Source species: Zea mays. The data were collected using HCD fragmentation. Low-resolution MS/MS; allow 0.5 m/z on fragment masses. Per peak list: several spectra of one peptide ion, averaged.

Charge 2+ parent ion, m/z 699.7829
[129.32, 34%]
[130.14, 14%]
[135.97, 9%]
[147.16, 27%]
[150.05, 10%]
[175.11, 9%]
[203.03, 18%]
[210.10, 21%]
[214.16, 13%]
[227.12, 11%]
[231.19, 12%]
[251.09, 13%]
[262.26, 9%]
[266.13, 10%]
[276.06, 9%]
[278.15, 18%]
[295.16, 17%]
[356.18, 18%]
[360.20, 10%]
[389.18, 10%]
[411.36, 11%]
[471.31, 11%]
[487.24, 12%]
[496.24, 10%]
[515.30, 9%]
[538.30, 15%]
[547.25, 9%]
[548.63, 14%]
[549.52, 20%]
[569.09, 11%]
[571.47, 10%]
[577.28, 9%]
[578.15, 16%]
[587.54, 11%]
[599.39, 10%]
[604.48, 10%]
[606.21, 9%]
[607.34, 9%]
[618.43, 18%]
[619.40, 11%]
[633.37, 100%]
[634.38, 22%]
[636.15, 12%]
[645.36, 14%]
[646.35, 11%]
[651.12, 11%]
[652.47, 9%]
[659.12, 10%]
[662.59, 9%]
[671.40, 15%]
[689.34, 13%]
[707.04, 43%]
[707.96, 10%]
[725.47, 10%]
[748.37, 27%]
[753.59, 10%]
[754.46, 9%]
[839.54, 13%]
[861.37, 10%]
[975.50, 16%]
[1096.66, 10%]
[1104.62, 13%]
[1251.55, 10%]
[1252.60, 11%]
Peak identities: {"147.16": "y1+", "278.15": "y2+", "633.37": "y5+", "861.37": "y7+", "975.50": "y8+", "1104.62": "y9+", "1251.55": "y10+", "295.16": "b2+", "538.30": "b4+", "1252.60": "b10+", "129.32": "y1-H2O+", "748.37": "y6+ or b6-H2O+", "634.38": "y5+ iso1"}
Likeliest peptide: M[Oxidation]M[Oxidation]ENIDPEEMK
Assignment confidence: very high
Runners-up: n/a
Mods: oxidation on M1 and oxidation on M2
Formula: C55H91N13O23S3
Theoretical neutral mass: 1397.5513 Da
Bonds covered: 7 of 10
Order not shown by the fragments: I5-D6, P7-E9